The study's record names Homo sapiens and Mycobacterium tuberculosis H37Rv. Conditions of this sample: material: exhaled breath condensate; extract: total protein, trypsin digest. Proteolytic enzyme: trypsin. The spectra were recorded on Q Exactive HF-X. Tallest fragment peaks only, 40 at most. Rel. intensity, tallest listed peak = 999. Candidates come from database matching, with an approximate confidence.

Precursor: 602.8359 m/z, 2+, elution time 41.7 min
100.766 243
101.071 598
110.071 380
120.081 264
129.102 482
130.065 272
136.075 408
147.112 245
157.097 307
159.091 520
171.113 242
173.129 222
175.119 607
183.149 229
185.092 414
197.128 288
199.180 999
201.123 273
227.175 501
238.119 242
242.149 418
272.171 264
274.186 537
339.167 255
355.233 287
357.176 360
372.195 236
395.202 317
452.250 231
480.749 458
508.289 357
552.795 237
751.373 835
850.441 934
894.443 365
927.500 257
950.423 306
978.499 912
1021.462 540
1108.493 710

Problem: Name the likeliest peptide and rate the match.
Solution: LLQVNEIGYR [99%]

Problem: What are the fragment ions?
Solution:
ion	m/z
y1+	175.119
y3+	395.202
y4+	508.289
y6+	751.373
y7+	850.441
y8+	978.499
b2+	227.175
b3+	355.233
y8-H2O++	480.749
a2+	199.180
internal-NEI-H2O	339.167
internal-NEI	357.176
Imm-Q	101.071
Imm-Y	136.075

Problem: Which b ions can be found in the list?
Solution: b2 and b3.

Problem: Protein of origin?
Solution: Protein Rv1367c (Rv1367c, P9WLZ3, Mycobacterium tuberculosis), residues 32 to 41.

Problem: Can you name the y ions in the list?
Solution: y1, y3, y4, y6, y7 and y8.

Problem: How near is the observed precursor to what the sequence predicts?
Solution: Expected m/z 602.8379; deviation -3.3 ppm.